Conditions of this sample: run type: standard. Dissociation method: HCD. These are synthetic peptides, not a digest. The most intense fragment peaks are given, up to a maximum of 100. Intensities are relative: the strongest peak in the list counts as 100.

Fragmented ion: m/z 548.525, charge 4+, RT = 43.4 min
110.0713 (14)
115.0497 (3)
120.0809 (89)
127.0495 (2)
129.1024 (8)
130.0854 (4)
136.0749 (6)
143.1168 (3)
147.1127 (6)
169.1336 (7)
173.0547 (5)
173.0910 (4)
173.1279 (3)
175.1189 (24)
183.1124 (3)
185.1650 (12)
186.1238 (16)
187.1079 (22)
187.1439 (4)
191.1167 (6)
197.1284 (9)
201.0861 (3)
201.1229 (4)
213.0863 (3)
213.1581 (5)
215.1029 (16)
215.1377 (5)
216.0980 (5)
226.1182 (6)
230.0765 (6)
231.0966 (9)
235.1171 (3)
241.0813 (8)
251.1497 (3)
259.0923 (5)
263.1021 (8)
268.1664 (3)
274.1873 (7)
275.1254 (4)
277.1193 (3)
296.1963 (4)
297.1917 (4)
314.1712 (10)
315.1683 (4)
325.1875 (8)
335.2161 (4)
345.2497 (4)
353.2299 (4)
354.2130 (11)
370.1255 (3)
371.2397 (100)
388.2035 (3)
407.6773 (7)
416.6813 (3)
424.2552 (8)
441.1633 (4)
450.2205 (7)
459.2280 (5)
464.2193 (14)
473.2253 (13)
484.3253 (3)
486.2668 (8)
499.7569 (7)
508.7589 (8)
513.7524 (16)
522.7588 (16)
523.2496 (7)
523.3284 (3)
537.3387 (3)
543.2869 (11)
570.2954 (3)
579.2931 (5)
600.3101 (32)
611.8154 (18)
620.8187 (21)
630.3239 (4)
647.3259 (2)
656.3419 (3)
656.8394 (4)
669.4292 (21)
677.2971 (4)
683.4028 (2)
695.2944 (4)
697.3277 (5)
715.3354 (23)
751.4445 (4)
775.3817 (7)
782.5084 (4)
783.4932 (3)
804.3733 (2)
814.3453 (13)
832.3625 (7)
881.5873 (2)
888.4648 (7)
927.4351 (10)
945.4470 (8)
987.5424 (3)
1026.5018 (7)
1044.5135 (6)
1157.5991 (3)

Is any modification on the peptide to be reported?
No, none.

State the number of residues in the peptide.
20 amino acid residues.

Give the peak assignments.
ion	m/z
y1	175.12
y2	274.19
y3	371.24
y3^2+	186.12
y4	486.27
y5	543.29
y6	600.31
y7	715.34
b2	259.09
b6	695.29
b7	832.36
b7^2+	416.68
b8	945.45
b8^2+	473.23
b9	1044.51
b9^2+	522.76
b10	1157.60
y3-H2O	353.23
y3-NH3	354.21
y7-H2O	697.33
b2-H2O	241.08
b3-H2O	370.13
b4-H2O	441.16
b7-H2O	814.35
b7-H2O^2+	407.68
b8-H2O	927.44
b8-H2O^2+	464.22
b9-H2O	1026.50
b9-H2O^2+	513.75
b10-H2O^2+	570.30
b11-H2O^2+	620.82
b12-H2O^2+	656.34
a2	231.10
int(GG)	115.05
int(PV-CO)	169.13
int(DG)	173.05
int(TA)	173.09
int(LV-CO)	185.17
int(LT-CO)	187.14
int(PV)	197.13
int(EA)	201.09
int(DP)	213.09
int(LV)	213.16
int(LT)	215.14
int(DGG)	230.08
int(HL)	251.15
int(FD)	263.10
int(HH)	275.13
H immonium	110.07
F immonium	120.08
b12-H2O^2+ isotope	656.84

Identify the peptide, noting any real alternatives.
EEEAVHHLVLTAFDGGDPVR
Probability: 99%

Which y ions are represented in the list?
y1, y2, y3, y4, y5, y6 and y7.

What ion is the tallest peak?
That peak, m/z 371.2397, is y3: the last 3 residues (PVR), charge 1+.